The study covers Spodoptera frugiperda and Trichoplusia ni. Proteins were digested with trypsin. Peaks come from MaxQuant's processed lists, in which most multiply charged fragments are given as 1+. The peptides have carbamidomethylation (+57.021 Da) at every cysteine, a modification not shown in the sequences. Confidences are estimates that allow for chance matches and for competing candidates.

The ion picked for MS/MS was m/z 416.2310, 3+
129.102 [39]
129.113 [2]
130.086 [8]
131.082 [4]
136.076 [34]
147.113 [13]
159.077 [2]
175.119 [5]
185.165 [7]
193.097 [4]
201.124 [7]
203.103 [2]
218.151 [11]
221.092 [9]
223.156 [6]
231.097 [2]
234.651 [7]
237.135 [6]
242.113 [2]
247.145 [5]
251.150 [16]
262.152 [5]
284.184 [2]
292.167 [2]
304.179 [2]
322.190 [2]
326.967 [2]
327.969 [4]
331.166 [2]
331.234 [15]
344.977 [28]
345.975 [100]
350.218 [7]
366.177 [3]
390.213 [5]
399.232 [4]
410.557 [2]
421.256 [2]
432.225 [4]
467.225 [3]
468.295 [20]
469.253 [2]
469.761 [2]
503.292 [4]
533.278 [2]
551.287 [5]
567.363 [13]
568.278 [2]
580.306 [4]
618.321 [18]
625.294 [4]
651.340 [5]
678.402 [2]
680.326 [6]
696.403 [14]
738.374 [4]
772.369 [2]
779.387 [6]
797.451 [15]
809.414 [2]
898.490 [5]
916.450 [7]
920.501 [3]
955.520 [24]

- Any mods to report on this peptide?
  None to report.

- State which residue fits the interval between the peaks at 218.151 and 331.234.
  The two peaks differ by 113.083; this matches leucine or isoleucine (L/I), residue mass 113.084.

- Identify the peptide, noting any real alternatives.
  1) KYGTTEVHLAK, 99%

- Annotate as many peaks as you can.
  129.102 = y1-H2O; 136.076 = Y immonium; 955.520 = y9; 468.295 = y4; 251.150 = HL internal; 797.451 = y7; 331.234 = y3; 696.403 = y6; 147.113 = y1; 567.363 = y5; 218.151 = y2; 221.092 = YG internal; 130.086 = y1-NH3; 916.450 = b8; 350.218 = VHL internal; 201.124 = y2-NH3; 234.651 = y4 2+; 779.387 = b7; 680.326 = b6; 223.156 = HL-CO internal; 237.135 = VH internal; 898.490 = y8; 551.287 = b5; 399.232 = y7 2+; 432.225 = b4-H2O; 131.082 = GT-CO internal; 193.097 = YG-CO internal; 366.177 = EVH internal; 467.225 = TEVH internal; 284.184 = y5 2+; 533.278 = b5-H2O; 159.077 = GT internal; 410.557 = precursor-NH3 3+; 322.190 = HLA internal; 203.103 = TT internal; 292.167 = b2; 231.097 = TE internal; 421.256 = VHLA internal; 678.402 = y6-H2O; 469.253 = y9-H2O 2+

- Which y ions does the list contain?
  y1, y2, y3, y4, y5, y6, y7, y8 and y9.

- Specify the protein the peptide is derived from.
  Sterol carrier protein 2 (LOC113497353, A0A7E5VWG5, Trichoplusia ni), residues 162 to 172.

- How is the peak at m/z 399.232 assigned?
  The peak at m/z 399.232 is the ion y7 2+, which here means the last 7 residues (TEVHLAK), charge 2+.

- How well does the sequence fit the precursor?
  Referenced to the computed m/z of 416.2312, the error is -0.5 ppm.